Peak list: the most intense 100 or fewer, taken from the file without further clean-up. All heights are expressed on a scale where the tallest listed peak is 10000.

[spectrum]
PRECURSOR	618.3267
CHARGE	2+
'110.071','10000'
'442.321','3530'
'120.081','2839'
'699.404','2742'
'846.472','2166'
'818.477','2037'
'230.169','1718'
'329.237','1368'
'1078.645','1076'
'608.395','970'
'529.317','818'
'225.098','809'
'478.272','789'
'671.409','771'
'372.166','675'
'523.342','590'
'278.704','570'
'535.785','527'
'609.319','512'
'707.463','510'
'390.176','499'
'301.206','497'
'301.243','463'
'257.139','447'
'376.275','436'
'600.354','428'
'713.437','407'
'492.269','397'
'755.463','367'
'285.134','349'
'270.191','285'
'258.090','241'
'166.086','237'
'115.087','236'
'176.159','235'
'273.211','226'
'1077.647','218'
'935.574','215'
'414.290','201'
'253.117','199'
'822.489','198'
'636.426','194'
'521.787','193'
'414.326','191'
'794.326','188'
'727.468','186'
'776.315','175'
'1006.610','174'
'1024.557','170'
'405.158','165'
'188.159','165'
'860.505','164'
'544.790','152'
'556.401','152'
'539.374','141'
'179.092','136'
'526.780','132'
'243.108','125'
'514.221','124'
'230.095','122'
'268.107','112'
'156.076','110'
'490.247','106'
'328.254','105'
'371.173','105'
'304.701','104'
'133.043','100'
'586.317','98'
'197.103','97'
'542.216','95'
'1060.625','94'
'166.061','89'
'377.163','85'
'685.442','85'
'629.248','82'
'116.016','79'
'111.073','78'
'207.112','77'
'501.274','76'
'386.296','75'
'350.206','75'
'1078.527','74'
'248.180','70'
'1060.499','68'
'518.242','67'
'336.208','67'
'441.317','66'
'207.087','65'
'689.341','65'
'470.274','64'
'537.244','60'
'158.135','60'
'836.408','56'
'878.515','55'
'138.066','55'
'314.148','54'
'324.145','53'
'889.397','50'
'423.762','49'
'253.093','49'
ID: (tmt)-VLPC(cam)FHSF
Certainty: very strong
Modifications: a TMT 6/10/11-plex tag on the N-terminus and carbamidomethylation on C4 | Calculated mass: 1234.6372 Da | Error: +1.4 ppm | Explained intensity: 72% | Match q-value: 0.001 | Termini: one end was not made by the enzyme | Order not fixed by the main ion series: none
Peak annotations: y(1) (166.086); y(2) (253.117); y(3) (390.176); y(4) (537.244); y(6) (794.326); b(1) (329.237); b(2) (442.321); b(3) (539.374); b(4) (699.404); b(5) (846.472); b(6)++ (492.269); b(7)++ (535.785); y(3)-H2O (372.166); y(6)-H2O (776.315); y(7)-H2O (889.397); b(7)-H2O++ (526.780); a(1) (301.243); a(2) (414.326); a(4) (671.409); a(5) (818.477); prec-H2O++ (609.319); internal HS-CO (197.103); internal HS-H2O (207.087); internal HS (225.098); internal PC(cam)-CO (230.095); internal FH-CO (257.139); internal PC(cam) (258.090); internal FH (285.134); internal LPC(cam) (371.173); internal PC(cam)F (405.158); internal LPC(cam)F (518.242); internal PC(cam)FH (542.216); internal PC(cam)FHS (629.248); immonium H (110.071); immonium F (120.081); immonium C(cam) (133.043); whole tag (230.169); immonium H M+1 (111.073)

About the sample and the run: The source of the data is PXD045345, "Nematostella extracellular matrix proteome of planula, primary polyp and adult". Sample species: Nematostella vectensis. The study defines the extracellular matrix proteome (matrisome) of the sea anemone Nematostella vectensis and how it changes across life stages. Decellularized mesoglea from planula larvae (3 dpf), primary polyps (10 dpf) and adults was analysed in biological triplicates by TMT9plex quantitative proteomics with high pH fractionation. The proteins underwent trypsin digestion. Acquisition instrument: Q Exactive.